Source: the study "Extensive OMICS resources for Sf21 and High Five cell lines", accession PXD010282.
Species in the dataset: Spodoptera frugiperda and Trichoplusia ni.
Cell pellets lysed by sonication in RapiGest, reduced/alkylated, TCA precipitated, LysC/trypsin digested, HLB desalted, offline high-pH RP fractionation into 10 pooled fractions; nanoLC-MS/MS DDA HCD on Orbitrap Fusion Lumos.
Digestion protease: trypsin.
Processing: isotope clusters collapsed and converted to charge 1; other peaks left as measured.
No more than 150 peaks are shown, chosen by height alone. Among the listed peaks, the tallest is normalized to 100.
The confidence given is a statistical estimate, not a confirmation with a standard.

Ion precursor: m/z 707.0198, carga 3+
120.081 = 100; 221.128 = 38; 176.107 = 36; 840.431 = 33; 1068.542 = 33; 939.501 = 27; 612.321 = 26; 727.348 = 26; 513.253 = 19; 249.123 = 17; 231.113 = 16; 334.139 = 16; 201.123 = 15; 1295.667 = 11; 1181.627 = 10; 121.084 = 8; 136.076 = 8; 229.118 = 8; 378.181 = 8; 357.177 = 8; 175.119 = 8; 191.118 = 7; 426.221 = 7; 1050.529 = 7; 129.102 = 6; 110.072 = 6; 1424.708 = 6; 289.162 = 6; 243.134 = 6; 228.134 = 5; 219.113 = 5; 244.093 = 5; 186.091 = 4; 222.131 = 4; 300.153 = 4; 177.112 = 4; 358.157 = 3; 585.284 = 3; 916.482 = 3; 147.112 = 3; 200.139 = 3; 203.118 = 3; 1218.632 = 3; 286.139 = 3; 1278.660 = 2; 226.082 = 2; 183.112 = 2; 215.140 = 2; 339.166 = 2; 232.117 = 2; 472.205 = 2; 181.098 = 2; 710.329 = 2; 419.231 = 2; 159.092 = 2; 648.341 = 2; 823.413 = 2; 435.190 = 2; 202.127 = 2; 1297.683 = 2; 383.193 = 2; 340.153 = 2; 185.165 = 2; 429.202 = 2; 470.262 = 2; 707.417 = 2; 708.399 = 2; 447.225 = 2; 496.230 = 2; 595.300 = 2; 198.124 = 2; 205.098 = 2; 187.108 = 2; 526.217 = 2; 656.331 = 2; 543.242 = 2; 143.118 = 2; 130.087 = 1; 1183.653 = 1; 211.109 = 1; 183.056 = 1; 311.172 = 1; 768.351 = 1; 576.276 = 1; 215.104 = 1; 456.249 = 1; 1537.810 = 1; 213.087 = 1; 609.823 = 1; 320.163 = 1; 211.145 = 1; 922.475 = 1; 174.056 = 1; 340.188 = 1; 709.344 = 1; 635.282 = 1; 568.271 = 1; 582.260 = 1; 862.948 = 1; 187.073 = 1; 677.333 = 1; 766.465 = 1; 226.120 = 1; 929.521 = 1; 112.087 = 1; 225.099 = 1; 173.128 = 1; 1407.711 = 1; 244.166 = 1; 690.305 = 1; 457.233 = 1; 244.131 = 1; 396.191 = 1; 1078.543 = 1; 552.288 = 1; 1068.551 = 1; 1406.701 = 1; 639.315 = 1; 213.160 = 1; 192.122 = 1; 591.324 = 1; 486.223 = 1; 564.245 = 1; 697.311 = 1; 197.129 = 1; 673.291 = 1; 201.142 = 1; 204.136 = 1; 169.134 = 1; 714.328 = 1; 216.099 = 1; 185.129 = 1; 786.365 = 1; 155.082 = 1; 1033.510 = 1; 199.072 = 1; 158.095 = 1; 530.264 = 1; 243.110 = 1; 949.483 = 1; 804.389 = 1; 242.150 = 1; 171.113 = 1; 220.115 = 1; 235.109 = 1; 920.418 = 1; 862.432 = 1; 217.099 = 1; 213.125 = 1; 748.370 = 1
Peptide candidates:
1. FTFADLENLEVLDVSHNR - 99%
Modified residues: none | Calculated mass: 2118.0382 Da | Explained intensity: 79% | Neutral mass: 2118.038 Da
Identified fragments: Imm-H 110.072; Imm-R-NH3 112.087; Imm-F 120.081; Imm-F isotope 121.084; y1-NH3+ 158.095; y1+ 175.119; VL-CO internal 185.165; AD internal 187.073; VS internal 187.108; FA-CO internal 191.118; FA-CO internal isotope 192.122; NL-CO internal 200.139; DL-CO internal 201.123; NL-CO internal isotope 201.142; DL-CO internal isotope 202.127; y3-NH3++ 205.098; VL internal 213.160; DV internal 215.104; LE-CO internal 215.140; EN-CO internal 216.099; FA internal 219.113; FA internal isotope 220.115; a2+ 221.128; a2+ isotope 222.131; SH internal 225.099; EN-H2O internal 226.082; NL internal 228.134; DL internal 229.118; b2-H2O+ 231.113; b2-H2O+ isotope 232.117; LE internal 243.134; EN internal 244.093; b2+ 249.123; y2+ 289.162; ADL internal 300.153; TFA internal 320.163; FAD internal 334.139; LEN-H2O internal 339.166; DLE-H2O internal 340.153; LEN internal 357.177; DLE internal 358.157; b3-H2O+ 378.181; b3+ 396.191; y3+ 426.221; ADLE internal 429.202; TFAD internal 435.190; FADL internal 447.225; NLEV internal 456.249; EVLD internal 457.233; LENL internal 470.262; DLEN internal 472.205; ENLE internal 486.223; y4-NH3+ 496.230; y4+ 513.253; b5-H2O+ 564.245; b5+ 582.260; y5-NH3+ 595.300; y5+ 612.321; y11++ 648.341; b6-H2O+ 677.333; y6-H2O+ 709.344; y6-NH3+ 710.329; y6+ 727.348; y7-NH3+ 823.413; y7+ 840.431; y15++ 862.432; b8-H2O+ 920.418; y8-NH3+ 922.475; y8+ 939.501; y9-H2O+ 1050.529; y9+ 1068.542; y10+ 1181.627; y11+ 1295.667; y12-H2O+ 1406.701; y12-H2O+ isotope 1407.711; y12+ 1424.708; y13+ 1537.810